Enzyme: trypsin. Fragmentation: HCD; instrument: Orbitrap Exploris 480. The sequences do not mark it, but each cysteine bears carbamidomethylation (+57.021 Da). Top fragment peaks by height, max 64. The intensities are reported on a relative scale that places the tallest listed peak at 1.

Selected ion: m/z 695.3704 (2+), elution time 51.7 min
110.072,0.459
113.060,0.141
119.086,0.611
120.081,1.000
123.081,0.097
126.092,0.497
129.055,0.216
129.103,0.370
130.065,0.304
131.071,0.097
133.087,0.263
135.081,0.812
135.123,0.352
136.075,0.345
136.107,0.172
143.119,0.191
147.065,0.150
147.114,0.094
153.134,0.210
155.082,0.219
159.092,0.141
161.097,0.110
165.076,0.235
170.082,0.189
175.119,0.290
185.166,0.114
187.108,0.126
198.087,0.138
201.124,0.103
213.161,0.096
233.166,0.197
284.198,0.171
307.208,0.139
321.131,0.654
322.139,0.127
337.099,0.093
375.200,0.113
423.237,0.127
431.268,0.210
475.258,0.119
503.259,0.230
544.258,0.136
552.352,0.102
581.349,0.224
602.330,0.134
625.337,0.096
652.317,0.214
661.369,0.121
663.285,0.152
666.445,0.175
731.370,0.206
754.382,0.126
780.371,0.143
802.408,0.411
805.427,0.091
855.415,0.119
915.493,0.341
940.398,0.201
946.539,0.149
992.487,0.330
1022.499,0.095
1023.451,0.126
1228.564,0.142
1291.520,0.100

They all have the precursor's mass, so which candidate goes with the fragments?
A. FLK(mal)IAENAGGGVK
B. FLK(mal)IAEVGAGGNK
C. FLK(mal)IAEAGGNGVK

B
Matched b and y ions per candidate: 6 for A, 8 for B and 6 for C.

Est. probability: 99%
Identified fragments:
y1	147.11
y4	375.20
y6	503.26
y7	602.33
y8	731.37
y9	802.41
y10	915.49
b3	475.26
y1-H2O	129.10
a2	233.17
imm F	120.08